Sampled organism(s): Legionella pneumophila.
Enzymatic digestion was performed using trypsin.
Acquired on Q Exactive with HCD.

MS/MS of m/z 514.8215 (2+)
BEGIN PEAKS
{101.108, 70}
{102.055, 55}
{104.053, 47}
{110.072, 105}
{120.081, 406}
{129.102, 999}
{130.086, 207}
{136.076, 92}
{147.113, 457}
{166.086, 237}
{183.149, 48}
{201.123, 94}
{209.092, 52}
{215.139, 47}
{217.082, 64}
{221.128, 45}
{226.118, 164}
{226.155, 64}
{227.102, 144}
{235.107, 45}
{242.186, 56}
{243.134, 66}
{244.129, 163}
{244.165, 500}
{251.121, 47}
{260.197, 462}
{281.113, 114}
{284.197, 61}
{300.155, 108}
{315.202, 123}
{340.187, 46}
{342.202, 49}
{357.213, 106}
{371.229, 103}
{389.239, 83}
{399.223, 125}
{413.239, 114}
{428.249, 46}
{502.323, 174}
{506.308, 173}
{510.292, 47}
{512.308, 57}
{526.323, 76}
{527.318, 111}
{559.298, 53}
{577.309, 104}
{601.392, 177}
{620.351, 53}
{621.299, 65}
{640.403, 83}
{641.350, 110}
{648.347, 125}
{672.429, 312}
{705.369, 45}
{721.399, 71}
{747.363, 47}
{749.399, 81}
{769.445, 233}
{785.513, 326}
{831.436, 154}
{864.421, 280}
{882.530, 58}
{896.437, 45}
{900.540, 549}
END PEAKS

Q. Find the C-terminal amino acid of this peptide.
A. K = lysine.

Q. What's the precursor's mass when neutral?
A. The m/z less the proton mass (1.00728), all multiplied by 2, is 1027.628 Da.

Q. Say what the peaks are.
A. 147.113 = y1 +K, 260.197 = y2 +I, 389.239 = y3 +E, 502.323 = y4 +L, 601.392 = y5 +V, 672.429 = y6 +A, 785.513 = y7 +I, 900.540 = y8 +D, 244.129 = b2 +KD, 357.213 = b3 +I, 428.249 = b4 +A, 527.318 = b5 +V, 640.403 = b6 +L, 769.445 = b7 +E, 882.530 = b8 +I, 129.102 = y1-H2O, 130.086 = y1-NH3, 242.186 = y2-H2O, 371.229 = y3-H2O, 226.118 = b2-H2O, 227.102 = b2-NH3, 340.187 = b3-NH3, 510.292 = b5-NH3, 101.108 = a1, 506.308 = prec-NH3++, 215.139 = internal LE-CO, 243.134 = internal LE, 284.197 = internal IAV, 300.155 = internal DIA, 342.202 = internal VLE, 399.223 = internal DIAV, 413.239 = internal AVLE, 102.055 = imm E

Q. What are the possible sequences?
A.
- KDIAVLEIK (confidence 99%)

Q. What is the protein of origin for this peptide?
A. Trypsin-like serine protease (I8Y58_000486, A0AAN5KP39), residues 122 to 130 (not unique: other genes encoding it, 5).